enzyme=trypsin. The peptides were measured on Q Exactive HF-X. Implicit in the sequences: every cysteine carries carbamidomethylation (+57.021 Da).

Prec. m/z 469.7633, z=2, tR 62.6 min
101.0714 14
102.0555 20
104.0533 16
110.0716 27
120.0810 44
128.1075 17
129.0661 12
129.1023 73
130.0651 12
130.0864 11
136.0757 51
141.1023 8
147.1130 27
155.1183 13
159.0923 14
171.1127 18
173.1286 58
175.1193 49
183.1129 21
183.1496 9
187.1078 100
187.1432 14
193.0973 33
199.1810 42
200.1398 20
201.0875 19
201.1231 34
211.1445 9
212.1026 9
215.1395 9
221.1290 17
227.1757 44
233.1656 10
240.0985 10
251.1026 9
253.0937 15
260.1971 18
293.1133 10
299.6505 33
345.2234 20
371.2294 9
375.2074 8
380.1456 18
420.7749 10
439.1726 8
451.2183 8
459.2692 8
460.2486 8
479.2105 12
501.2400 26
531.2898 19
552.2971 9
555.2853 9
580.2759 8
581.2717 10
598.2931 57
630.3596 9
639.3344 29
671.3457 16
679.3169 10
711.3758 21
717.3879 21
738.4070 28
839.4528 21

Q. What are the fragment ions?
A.
147.11 → y1 +K
260.20 → y2 +I
552.30 → y4 +YE
639.33 → y5 +S
738.41 → y6 +V
839.45 → y7 +T
201.12 → b2 +VT
129.10 → y1-H2O
130.09 → y1-NH3
371.23 → y3-H2O
183.11 → b2-H2O
173.13 → a2
380.15 → int(SYE)
451.22 → int(TVSY)
479.21 → int(VSYE)
102.06 → imm E
136.08 → imm Y

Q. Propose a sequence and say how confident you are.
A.
* VTVSYEIK | 99%

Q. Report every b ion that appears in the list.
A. b2.

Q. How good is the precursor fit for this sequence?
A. A theoretical m/z of 469.7633 puts the error at 0.0 ppm.

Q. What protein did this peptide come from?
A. Alpha-2-macroglobulin (DPMN_107739, A0A9D4K7I7, Dreissena polymorpha), residues 1594 to 1601; the same sequence is also encoded elsewhere (other genes: 1).

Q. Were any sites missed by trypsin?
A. No.